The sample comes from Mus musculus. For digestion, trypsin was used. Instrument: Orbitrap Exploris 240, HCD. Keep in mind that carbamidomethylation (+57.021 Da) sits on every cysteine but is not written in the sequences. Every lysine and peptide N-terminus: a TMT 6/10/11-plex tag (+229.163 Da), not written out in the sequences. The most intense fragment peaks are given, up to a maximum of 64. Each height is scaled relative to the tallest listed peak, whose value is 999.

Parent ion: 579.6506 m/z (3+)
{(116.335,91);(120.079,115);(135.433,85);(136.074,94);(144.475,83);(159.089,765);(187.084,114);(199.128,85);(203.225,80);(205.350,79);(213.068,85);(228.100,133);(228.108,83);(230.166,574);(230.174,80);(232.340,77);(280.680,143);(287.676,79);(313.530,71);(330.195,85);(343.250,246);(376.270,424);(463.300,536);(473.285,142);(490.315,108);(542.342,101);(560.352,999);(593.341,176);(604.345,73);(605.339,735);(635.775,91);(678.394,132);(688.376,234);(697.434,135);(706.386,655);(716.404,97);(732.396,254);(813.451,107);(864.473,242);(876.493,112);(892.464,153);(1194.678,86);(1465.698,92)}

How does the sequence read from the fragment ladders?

Given a precursor m/z of 579.6506 and a charge of 3+, the neutral mass equals 1735.930 Da.

With water plus a proton (19.018) as the starting point, the y ladder from the C-terminus reads:
y1 376.270: +357.252 = K(+229.16)
y2 463.300: +87.030 = S
y3 560.352: +97.052 = P
y5 732.396: +172.044 = a gap consistent with D + G
From the last y ion to the whole peptide (MH+): 1004.54 = an unread stretch

Reading from the N-terminal end, the b series starts at a proton (1.007):
b1 343.250: +342.243 = L/I with the terminal +229.16
b2 490.315: +147.065 = F
b3 605.339: +115.024 = maybe D
b4 706.386: +101.047 = T
b5 892.464: +186.078 = W

b 892.464 plus y 732.396 differs from the neutral mass plus two protons by 113.08 = L/I

What the steps support is LF[115.024]TWL[172.044]PSK; they leave the rest open. Any L could be I.

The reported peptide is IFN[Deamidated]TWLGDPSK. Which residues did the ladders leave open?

N[Deamidated] accounts for the 115.024 gap (calc. 115.027).
GD accounts for the 172.044 gap (calc. 172.048).
Whole peptide: calculated 1735.955 Da, measured 1735.930.

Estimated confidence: 99%
Ion assignments: 120.079 [F immonium], 159.089 [W immonium], 230.166 [whole tag], 280.680 [y(3)²⁺], 343.250 [b(1)], 376.270 [y(1)], 463.300 [y(2)], 490.315 [b(2)], 542.342 [y(3)-H2O], 560.352 [y(3)], 605.339 [b(3)], 678.394 [a(4)], 688.376 [b(4)-H2O], 706.386 [b(4)], 732.396 [y(5)], 864.473 [a(5)], 892.464 [b(5)]